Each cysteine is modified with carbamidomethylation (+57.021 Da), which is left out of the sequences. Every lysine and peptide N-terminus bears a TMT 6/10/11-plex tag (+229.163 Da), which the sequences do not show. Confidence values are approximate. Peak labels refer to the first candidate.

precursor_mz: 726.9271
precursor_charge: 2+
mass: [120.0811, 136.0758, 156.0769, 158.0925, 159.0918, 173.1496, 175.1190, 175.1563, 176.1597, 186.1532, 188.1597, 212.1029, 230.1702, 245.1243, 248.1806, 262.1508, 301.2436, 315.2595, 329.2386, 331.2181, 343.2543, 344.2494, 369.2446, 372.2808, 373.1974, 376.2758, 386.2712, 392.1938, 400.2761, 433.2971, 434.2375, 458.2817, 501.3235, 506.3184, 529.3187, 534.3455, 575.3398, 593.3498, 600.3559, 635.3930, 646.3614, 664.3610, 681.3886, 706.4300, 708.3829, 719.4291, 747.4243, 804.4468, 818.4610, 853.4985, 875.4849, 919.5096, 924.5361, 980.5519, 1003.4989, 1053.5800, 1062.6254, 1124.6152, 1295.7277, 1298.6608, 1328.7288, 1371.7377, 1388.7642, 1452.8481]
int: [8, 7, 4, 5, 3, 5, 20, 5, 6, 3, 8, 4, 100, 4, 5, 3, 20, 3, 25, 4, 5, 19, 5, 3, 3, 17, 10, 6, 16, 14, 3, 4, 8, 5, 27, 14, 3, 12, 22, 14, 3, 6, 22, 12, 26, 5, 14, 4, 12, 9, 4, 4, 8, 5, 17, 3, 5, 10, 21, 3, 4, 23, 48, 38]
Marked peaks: y1 +K (376.2758); y2 +G (433.2971); y5 +VSS (706.4300); y6 +F (853.4985); y7 +A (924.5361); y8 +E (1053.5800); y9 +A (1124.6152); b1 +V (329.2386); b2 +A (400.2761); b3 +E (529.3187); b4 +A (600.3559); b5 +F (747.4243); a1 (301.2436); a2 (372.2808); a3 (501.3235); a5 (719.4291); precursor (1452.8481); Imm-F (120.0811); intact tag (230.1702)
Possible sequences:
- VAEAFVSSGK (prob. 99%)
Calculated mass: 1451.8390 Da
Precursor neutral mass: 1451.840 Da

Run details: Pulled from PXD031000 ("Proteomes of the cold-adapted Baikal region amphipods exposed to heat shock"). Conditions of this sample: organism: Eulimnogammarus cyaneus; material: whole body; mixed conditions: heat shock (24.6 °C, 24 h), control 6 °C before and after exposition, pooled reference. The protease used was trypsin. Note that the instrument was Q Exactive. Processing: isotope clusters collapsed and converted to charge 1; other peaks left as measured.